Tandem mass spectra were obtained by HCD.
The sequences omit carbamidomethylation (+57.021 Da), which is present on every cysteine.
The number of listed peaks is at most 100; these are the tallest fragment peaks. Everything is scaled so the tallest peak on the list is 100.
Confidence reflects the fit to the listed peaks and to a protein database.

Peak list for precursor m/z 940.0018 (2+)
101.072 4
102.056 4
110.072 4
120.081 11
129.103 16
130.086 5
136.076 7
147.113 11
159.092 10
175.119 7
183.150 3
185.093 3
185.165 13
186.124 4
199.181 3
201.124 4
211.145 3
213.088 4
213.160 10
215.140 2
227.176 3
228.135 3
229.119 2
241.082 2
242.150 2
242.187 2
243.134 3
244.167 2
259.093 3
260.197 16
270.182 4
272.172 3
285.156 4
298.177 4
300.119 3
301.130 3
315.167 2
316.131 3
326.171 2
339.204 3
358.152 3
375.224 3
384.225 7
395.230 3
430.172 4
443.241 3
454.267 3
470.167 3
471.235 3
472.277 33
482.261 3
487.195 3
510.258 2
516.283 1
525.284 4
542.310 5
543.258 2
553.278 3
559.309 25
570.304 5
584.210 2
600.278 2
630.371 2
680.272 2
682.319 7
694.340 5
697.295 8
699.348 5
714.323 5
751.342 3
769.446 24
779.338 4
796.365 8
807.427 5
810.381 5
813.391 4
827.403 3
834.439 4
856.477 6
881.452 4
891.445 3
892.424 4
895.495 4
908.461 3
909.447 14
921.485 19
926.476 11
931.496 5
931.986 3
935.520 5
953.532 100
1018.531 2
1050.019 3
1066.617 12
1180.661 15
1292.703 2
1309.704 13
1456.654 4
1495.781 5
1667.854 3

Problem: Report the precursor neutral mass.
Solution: Neutral mass: 1877.989 Da; formula: (m/z − 1.00728) × 2.

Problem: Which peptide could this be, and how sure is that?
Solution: VLGNWENLPSPISPDIK
Confidence in the match: confident
Not ruled out: none

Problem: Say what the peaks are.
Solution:
- 102.056: immonium E
- 129.103: y1-H2O
- 130.086: y1-NH3
- 147.113: y1
- 159.092: immonium W
- 183.150: int LP-CO
- 185.093: int PS
- 185.165: a2
- 201.124: int IS
- 211.145: int LP
- 213.088: int PD
- 213.160: b2
- 228.135: int NL
- 229.119: int DI
- 242.187: a3
- 260.197: y2
- 270.182: b3
- 285.156: int LGN
- 298.177: int LPS
- 300.119: int SPD
- 301.130: int NW
- 316.131: int WE
- 326.171: int PDI
- 358.152: int GNW
- 375.224: y3
- 384.225: b4
- 395.230: int LPSP
- 430.172: int NWE
- 454.267: y4-H2O
- 471.235: int LGNW
- 472.277: y4
- 482.261: int PSPIS
- 487.195: int GNWE
- 510.258: int PISPD
- 542.310: a5
- 543.258: int WENL
- 553.278: b5-NH3
- 559.309: y5
- 570.304: b5
- 682.319: b6-NH3
- 699.348: b6
- 769.446: y7
- 796.365: b7-NH3
- 813.391: b7
- 856.477: y8
- 908.461: b8-H2O
- 909.447: b8-NH3
- 926.476: b8
- 931.496: parent-NH3++
- 935.520: y9-H2O
- 953.532: y9
- 1066.617: y10
- 1180.661: y11
- 1309.704: y12
- 1495.781: y13

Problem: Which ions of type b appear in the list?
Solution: b2, b3, b4, b5, b6, b7 and b8.

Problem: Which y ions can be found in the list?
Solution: y1, y2, y3, y4, y5, y7, y8, y9, y10, y11, y12 and y13.

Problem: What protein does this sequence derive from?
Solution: SCY1-like protein 2 (SCYL2, Q6P3W7), residues 129 to 145.